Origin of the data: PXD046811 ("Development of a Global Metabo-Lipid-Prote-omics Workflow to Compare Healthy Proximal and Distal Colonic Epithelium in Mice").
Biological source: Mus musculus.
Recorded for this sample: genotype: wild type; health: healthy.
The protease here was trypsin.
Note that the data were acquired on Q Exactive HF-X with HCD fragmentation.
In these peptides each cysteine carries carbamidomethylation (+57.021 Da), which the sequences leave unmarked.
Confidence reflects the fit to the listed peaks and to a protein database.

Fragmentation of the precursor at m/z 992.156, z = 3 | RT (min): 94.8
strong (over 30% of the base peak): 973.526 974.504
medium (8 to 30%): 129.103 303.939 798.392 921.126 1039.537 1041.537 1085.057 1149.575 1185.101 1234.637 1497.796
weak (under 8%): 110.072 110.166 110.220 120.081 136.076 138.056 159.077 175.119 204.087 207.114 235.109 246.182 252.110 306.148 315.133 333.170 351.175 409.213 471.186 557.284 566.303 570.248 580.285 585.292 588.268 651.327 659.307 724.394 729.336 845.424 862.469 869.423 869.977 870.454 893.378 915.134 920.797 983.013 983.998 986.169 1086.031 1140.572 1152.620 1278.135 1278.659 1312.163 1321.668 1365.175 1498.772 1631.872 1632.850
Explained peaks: immonium F (120.081); immonium Y (136.076); b2 (159.077); y1 (175.119); b4-H2O (315.133); y4 (580.285); internal-PETEK (585.292); b7-H2O (588.268); y5 (651.327); b8-H2O (659.307); y6 (798.392); y7 (869.423); b10 (893.378); y17-H2O(2+) (983.998); y9 (1039.537); y18(2+) (1041.537); y19(2+) (1085.057); y20-H2O(2+) (1140.572); y20(2+) (1149.575); y10 (1152.620); y21(2+) (1185.101); y22(2+) (1234.637); y23(2+) (1278.135); y24(2+) (1321.668); y25(2+) (1365.175); y13 (1497.796)
Call: TGSSSSVAESPETEKPTFLGLAFANQYR
Estimated probability: 99%
Other candidates: none close
PTMs: none
Explained intensity: 38%
Source protein: Cytosolic endo-beta-N-acetylglucosaminidase (Engase, Q8BX80)
Protein positions: 660-687